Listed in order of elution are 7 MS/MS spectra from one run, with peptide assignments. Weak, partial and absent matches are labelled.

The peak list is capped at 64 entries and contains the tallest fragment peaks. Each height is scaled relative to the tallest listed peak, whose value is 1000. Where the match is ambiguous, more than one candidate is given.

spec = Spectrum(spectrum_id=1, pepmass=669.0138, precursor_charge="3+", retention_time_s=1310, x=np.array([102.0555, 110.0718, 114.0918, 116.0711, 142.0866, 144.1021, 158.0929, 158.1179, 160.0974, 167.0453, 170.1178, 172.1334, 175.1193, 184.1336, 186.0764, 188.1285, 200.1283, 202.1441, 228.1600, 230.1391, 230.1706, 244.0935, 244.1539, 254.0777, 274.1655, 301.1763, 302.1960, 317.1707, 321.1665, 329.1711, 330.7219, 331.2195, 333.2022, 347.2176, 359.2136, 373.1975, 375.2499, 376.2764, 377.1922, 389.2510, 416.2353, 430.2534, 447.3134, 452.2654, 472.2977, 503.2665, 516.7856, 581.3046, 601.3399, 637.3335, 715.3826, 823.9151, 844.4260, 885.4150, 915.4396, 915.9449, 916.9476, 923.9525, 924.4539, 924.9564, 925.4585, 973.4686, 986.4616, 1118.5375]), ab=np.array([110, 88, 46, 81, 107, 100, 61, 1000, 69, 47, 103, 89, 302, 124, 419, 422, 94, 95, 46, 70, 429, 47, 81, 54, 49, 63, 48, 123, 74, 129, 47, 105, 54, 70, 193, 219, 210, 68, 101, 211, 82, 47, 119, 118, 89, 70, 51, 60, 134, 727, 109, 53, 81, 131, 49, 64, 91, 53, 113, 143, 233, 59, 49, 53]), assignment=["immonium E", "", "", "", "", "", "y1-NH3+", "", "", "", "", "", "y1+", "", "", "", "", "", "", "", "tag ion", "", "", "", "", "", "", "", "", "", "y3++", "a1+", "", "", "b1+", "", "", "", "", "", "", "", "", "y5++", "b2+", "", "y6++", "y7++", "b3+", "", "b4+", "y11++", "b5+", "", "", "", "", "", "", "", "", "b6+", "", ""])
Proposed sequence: [TMT6plex]-ELENEEENEQK[TMT6plex]R (prob. 0.75)

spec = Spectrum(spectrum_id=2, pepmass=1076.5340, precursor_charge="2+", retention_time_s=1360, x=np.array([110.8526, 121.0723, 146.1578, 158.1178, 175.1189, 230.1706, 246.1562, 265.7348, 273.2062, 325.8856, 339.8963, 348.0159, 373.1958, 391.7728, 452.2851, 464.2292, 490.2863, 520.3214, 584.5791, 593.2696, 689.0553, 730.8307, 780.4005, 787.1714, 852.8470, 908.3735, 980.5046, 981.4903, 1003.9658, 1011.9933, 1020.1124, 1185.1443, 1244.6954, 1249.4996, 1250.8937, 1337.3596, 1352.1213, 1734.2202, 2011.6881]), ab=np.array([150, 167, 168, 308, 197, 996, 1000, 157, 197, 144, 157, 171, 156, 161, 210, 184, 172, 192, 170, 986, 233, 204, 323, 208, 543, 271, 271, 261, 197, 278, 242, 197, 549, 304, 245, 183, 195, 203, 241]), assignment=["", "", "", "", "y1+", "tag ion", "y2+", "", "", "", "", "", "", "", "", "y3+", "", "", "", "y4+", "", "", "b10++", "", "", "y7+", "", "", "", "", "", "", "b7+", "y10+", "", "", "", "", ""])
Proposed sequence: [TMT6plex]-TQSK[TMT6plex]PEDEADEW[Dioxidation]AR (prob. 0.40)

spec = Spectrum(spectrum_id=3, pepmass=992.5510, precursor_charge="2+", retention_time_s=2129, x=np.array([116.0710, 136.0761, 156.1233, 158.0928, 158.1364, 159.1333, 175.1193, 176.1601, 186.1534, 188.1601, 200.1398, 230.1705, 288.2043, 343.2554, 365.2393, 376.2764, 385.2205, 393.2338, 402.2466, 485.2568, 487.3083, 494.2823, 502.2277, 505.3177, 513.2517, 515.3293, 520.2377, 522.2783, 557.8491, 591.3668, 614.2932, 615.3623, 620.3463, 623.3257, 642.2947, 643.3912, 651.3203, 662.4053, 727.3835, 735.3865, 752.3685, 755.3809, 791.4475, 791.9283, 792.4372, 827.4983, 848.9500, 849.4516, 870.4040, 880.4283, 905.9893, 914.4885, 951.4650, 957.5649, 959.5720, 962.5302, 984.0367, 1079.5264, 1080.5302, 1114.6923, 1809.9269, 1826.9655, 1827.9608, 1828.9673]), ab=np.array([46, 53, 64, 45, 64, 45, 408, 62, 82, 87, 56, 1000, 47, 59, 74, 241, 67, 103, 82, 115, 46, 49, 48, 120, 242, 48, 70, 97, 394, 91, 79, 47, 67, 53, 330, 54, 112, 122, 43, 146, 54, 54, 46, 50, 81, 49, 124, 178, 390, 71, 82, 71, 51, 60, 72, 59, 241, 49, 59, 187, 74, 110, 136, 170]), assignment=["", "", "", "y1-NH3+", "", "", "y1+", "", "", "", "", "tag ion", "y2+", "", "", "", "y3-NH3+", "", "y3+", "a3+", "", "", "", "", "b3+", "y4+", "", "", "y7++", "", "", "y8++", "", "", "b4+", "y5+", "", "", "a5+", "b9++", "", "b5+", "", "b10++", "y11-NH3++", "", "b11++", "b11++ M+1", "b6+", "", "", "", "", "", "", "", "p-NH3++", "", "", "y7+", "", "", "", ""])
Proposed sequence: [TMT6plex]-D[Dehydrated]GEEIDK[TMT6plex]NQINIR (prob. 0.85)
Modifications: a TMT 6/10/11-plex tag on the N-terminus, dehydration on D1 and a TMT 6/10/11-plex tag on K7; Backbone bonds with an ion: 9 of 12; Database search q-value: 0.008; Organism: Mus musculus

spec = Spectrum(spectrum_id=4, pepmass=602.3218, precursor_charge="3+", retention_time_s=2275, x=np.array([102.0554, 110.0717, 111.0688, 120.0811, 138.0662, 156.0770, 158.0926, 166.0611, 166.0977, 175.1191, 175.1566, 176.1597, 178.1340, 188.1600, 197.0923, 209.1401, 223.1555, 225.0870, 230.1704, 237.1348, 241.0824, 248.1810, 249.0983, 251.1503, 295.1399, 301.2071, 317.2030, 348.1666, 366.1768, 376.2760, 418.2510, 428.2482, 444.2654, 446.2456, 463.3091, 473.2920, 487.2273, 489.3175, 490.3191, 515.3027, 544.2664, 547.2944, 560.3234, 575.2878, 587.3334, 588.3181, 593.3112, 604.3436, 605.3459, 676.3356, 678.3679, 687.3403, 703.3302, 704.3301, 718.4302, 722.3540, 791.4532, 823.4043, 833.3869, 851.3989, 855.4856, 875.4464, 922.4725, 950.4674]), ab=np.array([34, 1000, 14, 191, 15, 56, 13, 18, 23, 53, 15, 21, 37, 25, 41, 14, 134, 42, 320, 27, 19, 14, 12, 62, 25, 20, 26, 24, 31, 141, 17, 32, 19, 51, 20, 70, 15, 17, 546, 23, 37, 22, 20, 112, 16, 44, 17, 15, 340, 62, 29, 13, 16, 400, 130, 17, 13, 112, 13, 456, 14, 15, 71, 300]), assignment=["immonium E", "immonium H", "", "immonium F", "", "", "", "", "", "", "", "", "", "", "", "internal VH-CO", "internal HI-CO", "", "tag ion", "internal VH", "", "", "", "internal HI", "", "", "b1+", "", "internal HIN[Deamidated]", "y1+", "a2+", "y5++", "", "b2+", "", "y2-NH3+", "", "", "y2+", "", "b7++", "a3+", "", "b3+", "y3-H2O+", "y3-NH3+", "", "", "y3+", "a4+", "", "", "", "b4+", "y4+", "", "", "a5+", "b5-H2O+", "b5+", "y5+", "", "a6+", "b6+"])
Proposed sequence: [TMT6plex]-SEEEFVHIN[Deamidated]NK[TMT6plex] (prob. 0.99)
Modifications: a TMT 6/10/11-plex tag on the N-terminus, deamidation on N9 and a TMT 6/10/11-plex tag on K11; Backbone bonds with an ion: 10 of 10; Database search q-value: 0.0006; Organism: Mus musculus

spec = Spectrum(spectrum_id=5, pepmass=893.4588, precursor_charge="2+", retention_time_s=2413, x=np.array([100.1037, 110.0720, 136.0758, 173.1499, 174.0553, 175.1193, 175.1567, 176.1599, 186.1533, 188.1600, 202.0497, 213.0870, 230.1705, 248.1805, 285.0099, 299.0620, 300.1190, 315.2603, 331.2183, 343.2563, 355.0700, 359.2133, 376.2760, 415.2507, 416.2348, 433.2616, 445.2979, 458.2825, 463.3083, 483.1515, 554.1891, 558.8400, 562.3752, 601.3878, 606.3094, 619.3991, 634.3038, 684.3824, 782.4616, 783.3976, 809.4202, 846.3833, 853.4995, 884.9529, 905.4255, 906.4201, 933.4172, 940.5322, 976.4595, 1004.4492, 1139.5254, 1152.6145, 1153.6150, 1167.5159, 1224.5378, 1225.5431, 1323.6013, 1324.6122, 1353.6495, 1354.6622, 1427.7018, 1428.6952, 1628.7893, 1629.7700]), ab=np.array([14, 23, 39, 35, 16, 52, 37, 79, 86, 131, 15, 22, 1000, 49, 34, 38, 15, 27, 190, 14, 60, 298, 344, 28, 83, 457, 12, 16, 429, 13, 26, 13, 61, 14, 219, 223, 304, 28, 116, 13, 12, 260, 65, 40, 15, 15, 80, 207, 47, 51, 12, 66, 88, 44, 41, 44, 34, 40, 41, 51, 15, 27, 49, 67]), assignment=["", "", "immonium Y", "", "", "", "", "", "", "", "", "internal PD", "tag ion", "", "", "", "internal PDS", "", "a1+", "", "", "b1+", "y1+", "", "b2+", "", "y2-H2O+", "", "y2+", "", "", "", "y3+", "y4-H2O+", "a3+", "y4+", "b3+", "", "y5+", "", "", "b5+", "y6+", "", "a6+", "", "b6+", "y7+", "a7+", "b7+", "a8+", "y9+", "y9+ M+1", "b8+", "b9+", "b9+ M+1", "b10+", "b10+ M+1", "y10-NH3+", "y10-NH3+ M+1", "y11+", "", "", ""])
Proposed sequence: [TMT6plex]-EGW[Dioxidation]PDSAYGVSK[TMT6plex] (prob. 0.90)
Modifications: a TMT 6/10/11-plex tag on the N-terminus, dioxidation on W3 and a TMT 6/10/11-plex tag on K12; Backbone bonds with an ion: 10 of 11; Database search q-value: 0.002; Organism: Mus musculus

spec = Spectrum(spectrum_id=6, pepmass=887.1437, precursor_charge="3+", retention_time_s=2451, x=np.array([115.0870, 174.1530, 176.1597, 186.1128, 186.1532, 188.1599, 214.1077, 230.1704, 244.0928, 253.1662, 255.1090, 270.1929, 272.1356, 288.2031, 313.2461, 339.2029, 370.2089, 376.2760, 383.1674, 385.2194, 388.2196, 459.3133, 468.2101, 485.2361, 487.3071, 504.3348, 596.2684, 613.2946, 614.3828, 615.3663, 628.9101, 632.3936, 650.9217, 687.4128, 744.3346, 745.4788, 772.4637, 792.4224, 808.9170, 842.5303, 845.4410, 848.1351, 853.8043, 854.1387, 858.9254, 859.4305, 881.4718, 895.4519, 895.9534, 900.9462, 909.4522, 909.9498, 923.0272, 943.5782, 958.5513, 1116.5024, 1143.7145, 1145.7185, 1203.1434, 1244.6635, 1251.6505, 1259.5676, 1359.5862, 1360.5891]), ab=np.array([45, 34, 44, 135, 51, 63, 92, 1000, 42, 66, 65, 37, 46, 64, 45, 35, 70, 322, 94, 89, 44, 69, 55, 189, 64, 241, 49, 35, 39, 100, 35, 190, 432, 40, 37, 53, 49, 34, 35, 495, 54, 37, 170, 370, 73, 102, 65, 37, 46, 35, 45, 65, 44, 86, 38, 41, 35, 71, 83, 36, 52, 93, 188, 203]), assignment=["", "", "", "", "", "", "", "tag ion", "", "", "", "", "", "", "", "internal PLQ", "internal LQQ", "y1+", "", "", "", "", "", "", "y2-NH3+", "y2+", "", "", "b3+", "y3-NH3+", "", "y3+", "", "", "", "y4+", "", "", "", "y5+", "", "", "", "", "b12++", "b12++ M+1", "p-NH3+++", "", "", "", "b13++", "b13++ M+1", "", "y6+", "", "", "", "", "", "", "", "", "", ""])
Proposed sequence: [TMT6plex]-IRDQMAATEQDK[Succinyl]TPLQQK[TMT6plex] (prob. 0.35)

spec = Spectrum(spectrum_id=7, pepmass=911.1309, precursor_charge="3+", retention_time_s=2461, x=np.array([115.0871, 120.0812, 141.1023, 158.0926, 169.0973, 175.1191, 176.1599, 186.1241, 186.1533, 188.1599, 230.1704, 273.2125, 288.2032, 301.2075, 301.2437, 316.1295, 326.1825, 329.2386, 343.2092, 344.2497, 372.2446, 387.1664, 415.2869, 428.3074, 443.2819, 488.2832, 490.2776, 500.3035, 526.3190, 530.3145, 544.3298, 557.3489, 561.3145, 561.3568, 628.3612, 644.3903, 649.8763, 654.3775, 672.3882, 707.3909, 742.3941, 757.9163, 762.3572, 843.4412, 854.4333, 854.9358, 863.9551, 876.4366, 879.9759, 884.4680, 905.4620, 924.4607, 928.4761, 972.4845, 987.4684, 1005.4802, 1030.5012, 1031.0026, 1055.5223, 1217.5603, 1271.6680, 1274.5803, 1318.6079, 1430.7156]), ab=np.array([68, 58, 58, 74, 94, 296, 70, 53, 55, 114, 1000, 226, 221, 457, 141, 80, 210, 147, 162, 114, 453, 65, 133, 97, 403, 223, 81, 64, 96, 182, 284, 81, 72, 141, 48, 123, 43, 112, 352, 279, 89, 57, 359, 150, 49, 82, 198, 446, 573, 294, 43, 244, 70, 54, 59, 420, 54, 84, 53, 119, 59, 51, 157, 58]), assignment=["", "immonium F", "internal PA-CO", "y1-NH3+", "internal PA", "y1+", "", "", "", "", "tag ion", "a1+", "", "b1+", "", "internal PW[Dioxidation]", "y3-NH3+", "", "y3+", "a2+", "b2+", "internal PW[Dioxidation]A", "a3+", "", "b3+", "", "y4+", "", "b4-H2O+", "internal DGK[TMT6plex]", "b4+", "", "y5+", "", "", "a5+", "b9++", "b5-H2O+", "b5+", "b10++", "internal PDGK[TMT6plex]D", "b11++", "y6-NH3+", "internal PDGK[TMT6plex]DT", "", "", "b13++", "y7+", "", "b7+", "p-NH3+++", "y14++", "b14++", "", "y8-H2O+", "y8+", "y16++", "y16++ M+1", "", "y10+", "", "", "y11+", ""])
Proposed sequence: [TMT6plex]-AAATQPDGK[TMT6plex]DTPDEPW[Dioxidation]AFPAR (prob. 0.90)
Modifications: a TMT 6/10/11-plex tag on the N-terminus, a TMT 6/10/11-plex tag on K9 and dioxidation on W16; Backbone bonds with an ion: 15 of 20; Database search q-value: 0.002; Organism: Mus musculus

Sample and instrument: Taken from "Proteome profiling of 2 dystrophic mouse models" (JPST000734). The specimen is from Mus musculus. Sample details: strain: C57BL/6 background; material: tibialis anterior muscle; health: mixed: healthy and Duchenne muscular dystrophy models; time: 16 weeks of age; multiplexed genotypes: wild type, mdx, mdx52 (3 mice each); fraction: IEF fraction 33. Proteins were subjected to digestion with trypsin. Note that the data were acquired on Q Exactive with HCD fragmentation.